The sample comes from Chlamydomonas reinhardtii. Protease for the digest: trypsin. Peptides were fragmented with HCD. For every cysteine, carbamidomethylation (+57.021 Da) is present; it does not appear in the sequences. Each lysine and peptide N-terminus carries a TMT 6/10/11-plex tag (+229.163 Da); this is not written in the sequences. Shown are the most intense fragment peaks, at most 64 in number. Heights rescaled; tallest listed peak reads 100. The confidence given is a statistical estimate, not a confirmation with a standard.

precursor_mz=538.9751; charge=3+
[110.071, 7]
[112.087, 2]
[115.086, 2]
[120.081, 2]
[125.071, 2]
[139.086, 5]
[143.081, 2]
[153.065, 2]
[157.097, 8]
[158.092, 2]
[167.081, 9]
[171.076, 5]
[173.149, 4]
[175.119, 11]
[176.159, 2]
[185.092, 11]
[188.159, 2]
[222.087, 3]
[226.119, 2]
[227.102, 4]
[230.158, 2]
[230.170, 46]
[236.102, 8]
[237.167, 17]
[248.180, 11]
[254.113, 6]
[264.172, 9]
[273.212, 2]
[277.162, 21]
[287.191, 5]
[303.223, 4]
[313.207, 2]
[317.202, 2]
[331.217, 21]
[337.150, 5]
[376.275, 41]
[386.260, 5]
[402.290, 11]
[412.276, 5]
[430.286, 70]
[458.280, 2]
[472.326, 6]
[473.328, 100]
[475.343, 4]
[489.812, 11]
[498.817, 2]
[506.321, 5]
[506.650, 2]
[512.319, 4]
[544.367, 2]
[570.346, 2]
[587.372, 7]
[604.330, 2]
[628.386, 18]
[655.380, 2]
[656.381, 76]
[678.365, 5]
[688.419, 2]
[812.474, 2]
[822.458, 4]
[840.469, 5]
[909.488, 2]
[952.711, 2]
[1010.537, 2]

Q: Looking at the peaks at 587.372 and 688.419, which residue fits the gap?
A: Spacing 101.047 -> threonine (T), residue mass 101.048.

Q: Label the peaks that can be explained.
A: y1 +K (376.275), y2 +P (473.328), y2²⁺ (237.167), y3 +N (587.372), y4 +T (688.419), b1 +T (331.217), b2 +V (430.286), b4 +PE (656.381), b6 +PS (840.469), y3-NH3 (570.346), b2-H2O (412.276), b6-H2O (822.458), b7-H2O (909.488), b8-H2O (1010.537), a1 (303.223), a2 (402.290), a4 (628.386), a6 (812.474), internal PS-CO (157.097), internal PS-H2O (167.081), internal PS (185.092), internal PE (227.102), cleaved tag (230.170)

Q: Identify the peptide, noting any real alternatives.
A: TVPEPSSTNPK
Certainty: 0.99

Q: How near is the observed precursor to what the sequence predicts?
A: m/z (calc) = 538.9750; error = +0.3 ppm.

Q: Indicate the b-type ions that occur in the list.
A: b1, b2, b4 and b6.

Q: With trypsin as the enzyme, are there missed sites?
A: None present.

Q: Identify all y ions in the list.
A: y1, y2, y3 and y4.